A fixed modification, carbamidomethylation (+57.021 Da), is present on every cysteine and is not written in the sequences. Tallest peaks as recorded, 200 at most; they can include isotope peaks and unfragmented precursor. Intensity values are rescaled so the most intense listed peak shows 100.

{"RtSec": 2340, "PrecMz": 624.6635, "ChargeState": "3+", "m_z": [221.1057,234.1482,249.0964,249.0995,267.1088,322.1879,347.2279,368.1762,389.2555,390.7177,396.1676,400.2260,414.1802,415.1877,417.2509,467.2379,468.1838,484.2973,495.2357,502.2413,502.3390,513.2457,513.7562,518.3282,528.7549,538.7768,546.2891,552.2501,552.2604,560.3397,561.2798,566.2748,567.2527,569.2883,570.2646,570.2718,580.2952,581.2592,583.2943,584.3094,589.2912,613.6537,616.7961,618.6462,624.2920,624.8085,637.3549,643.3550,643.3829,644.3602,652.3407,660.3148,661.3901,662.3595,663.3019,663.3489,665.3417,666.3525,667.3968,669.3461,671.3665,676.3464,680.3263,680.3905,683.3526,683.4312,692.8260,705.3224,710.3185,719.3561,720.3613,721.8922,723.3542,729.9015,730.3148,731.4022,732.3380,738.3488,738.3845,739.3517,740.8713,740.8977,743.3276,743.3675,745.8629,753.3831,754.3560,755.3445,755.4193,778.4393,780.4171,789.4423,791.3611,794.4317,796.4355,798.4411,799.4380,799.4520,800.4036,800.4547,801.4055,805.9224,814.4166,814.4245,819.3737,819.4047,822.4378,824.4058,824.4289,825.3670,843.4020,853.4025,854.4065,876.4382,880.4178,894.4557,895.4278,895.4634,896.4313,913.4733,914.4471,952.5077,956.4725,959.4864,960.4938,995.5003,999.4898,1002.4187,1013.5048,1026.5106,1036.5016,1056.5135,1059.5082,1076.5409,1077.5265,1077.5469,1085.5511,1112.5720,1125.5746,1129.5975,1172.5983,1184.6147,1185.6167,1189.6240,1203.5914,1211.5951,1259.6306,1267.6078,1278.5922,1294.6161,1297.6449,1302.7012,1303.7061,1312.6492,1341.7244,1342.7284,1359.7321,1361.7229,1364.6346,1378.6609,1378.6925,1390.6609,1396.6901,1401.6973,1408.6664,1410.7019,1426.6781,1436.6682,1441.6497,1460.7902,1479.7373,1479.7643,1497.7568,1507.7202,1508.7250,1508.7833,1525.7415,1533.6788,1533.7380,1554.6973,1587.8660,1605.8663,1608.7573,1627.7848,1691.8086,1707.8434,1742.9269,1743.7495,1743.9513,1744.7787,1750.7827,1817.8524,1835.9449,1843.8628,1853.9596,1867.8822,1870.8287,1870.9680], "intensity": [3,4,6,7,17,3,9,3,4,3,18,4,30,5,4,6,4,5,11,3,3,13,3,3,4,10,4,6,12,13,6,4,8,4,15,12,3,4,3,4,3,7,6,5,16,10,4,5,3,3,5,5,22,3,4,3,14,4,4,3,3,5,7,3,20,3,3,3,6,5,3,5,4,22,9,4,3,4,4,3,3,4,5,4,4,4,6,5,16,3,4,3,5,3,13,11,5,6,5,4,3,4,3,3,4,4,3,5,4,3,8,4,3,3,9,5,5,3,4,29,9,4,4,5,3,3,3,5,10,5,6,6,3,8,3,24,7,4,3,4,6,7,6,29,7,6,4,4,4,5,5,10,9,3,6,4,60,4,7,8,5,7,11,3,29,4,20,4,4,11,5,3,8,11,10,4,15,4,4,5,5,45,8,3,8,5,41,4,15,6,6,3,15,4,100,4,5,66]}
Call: EHFVGILYDHTNVLSK
Confidence in the match: 0.99
Next best: nothing close
Modifications: none; Chemical formula: C86H130N22O25; Calculated monoisotopic mass: 1870.9577 Da; Error: +5.8 ppm; Matched intensity: 43%; Protein match: UDP-N-acetylmuramoyl-tripeptide--D-alanyl-D-alanine ligase (murF, A0A3M7LBW2); Organism: Chryseobacterium nematophagum; Stretches of unproven order: S15-K16
Fragment ions:
y2+ 234.15
b2-H2O+ 249.10
b2+ 267.11
y6-H2O++ 322.19
y3+ 347.23
y7-H2O++ 390.72
b3-H2O+ 396.17
b3+ 414.18
b3+ isotope 415.19
int(FVGI) 417.25
int(DHTN) 468.18
b4-H2O+ 495.24
b4+ 513.25
b9-H2O++ 528.75
y9++ 538.78
b5-H2O+ 552.26
y5+ 560.34
b5+ 570.26
y6-H2O+ 643.38
y6+ 661.39
b6-H2O+ 665.34
y12-H2O++ 671.37
b6+ 683.35
b12-NH3++ 705.32
y13++ 729.90
y14-H2O++ 794.43
b7+ 796.44
y7+ 798.44
y7+ isotope 799.44
y8+ 913.47
b8+ 959.49
b8+ isotope 960.49
b9-H2O+ 1056.51
y9-NH3+ 1059.51
y9+ 1076.54
y10-NH3+ 1172.60
y10+ 1189.62
b10+ 1211.60
b11-H2O+ 1294.62
y11+ 1302.70
y11+ isotope 1303.71
b11+ 1312.65
y12-H2O+ 1341.72
y12-H2O+ isotope 1342.73
y12+ 1359.73
b12-H2O+ 1408.67
b12+ 1426.68
a13+ 1497.76
b13-H2O+ 1507.72
b13-H2O+ isotope 1508.73
b13+ 1525.74
y14-H2O+ 1587.87
y14+ 1605.87
b15-H2O+ 1707.84
y15+ 1742.93

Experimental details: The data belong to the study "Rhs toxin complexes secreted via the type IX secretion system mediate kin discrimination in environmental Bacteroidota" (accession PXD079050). The sample was obtained from Chryseobacterium nematophagum. Experimental condition: material: culture supernatant (secreted proteins); time: overnight culture; extract: TCA precipitation. The digest was prepared with trypsin. The experiment used timsTOF HT as its mass spectrometer.